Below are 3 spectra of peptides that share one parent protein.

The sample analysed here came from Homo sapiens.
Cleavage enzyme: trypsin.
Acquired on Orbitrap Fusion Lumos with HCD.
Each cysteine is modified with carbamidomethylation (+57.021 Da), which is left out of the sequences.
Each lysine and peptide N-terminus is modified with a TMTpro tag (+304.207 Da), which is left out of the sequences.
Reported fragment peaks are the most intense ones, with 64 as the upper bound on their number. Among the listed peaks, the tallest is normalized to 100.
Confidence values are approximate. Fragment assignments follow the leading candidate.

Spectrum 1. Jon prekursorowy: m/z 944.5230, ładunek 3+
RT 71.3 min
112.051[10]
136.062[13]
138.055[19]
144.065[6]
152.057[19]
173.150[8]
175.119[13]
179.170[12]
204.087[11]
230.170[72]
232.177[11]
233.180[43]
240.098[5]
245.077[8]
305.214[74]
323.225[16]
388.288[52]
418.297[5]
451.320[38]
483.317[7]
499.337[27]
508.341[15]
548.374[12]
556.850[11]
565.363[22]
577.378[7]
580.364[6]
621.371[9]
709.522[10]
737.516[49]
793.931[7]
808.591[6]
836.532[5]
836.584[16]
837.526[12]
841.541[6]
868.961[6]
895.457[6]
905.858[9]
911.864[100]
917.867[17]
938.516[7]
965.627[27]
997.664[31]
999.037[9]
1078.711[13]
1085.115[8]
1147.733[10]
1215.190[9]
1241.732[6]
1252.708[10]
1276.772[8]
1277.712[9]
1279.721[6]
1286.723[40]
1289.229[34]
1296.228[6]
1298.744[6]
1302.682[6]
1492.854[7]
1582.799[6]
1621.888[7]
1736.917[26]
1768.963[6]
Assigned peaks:
* 451.320 = y1
* 508.341 = y2
* 565.363 = y3
* 997.664 = y4
* 499.337 = y4++
* 556.850 = y5++
* 1241.732 = y6
* 621.371 = y6++
* 793.931 = y9++
* 737.516 = b1
* 836.584 = b2
* 965.627 = b3
* 483.317 = b3++
* 1078.711 = b4
* 1768.963 = y11-H3PO4
* 999.037 = y13-H3PO4++
* 1147.733 = b5-H3PO4
* 1276.772 = b6-H3PO4
* 1492.854 = b8-H3PO4
* 1621.888 = b9-H3PO4
* 1736.917 = b10-H3PO4
* 868.961 = b10-H3PO4++
* 1085.115 = b11-H3PO4++
* 709.522 = a1
* 808.591 = a2
* 911.864 = p-H3PO4+++
* 938.516 = p-H2O+++
* 245.077 = internal-ED
* 305.214 = cleaved tag
Interpretation: KVELS(+79.97)ESEEDKGGK - probable, 85%; alternatively KVELSES(+79.97)EEDKGGK - outside chance, 10%
Same sequence; the site is what is uncertain.

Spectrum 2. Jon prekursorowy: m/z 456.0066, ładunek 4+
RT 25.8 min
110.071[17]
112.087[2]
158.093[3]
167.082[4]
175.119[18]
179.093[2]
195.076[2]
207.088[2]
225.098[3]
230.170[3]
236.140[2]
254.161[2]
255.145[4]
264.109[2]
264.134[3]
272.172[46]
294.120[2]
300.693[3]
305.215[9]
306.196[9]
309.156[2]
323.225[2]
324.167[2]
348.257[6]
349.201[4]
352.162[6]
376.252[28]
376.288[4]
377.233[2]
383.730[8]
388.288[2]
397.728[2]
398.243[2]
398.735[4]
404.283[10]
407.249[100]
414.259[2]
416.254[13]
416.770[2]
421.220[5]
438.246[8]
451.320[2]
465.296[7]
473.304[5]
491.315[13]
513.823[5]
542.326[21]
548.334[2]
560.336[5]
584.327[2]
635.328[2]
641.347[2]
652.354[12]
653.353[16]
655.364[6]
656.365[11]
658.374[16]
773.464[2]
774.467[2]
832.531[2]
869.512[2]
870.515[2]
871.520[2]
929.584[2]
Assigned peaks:
* 175.119 = y1
* 832.531 = y4
* 416.770 = y4++
* 929.584 = y5
* 465.296 = y5++
* 513.823 = y6++
* 404.283 = b1
* 491.315 = b2
* 158.093 = y1-NH3
* 548.334 = y7-H3PO4++
* 473.304 = b2-H2O
* 349.201 = b4-H3PO4++
* 397.728 = b5-H3PO4++
* 376.288 = a1
* 110.071 = Imm-H
* 112.087 = Imm-R-NH3
* 305.215 = cleaved tag
Interpretation: VSHS(+79.97)PPPKQR - secure, 99%

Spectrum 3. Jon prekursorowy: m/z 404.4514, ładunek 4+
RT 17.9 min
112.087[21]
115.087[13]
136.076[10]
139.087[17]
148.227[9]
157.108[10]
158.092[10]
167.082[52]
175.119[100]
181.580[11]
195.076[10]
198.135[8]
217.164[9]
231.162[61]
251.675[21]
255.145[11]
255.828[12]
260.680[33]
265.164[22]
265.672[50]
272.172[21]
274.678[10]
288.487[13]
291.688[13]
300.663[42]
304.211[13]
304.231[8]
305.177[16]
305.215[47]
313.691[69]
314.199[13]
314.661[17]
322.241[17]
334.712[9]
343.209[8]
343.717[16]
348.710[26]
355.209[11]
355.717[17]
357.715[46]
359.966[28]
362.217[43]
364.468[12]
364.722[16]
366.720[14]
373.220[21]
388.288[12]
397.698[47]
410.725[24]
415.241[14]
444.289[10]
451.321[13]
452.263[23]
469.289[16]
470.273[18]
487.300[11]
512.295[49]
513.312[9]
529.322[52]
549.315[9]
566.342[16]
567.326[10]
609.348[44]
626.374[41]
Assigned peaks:
* 175.119 = y1
* 529.322 = y4
* 265.164 = y4++
* 626.374 = y5
* 313.691 = y5++
* 362.217 = y6++
* 231.162 = b1++
* 314.661 = b2++
* 157.108 = y1-H2O
* 158.092 = y1-NH3
* 415.241 = y3-NH3
* 512.295 = y4-NH3
* 609.348 = y5-NH3
* 305.177 = y5-NH3++
* 265.672 = b2-H3PO4++
* 397.698 = b4-H3PO4++
* 355.209 = internal-PTR
* 452.263 = internal-PPTR
* 549.315 = internal-PPPTR
* 112.087 = Imm-R-NH3
* 305.215 = cleaved tag
Interpretation: RS(+79.97)PS(+79.97)PPPTRR - secure, 99%

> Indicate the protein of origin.
Serine/arginine repetitive matrix protein 1 (SRRM1, Q8IYB3).

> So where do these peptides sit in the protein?
KVELSESEEDKGGK (459-472), RSPSPPPTRR (548-557), VSHSPPPKQR (635-644).

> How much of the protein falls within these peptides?
Of 904 residues, they cover 34 (4%).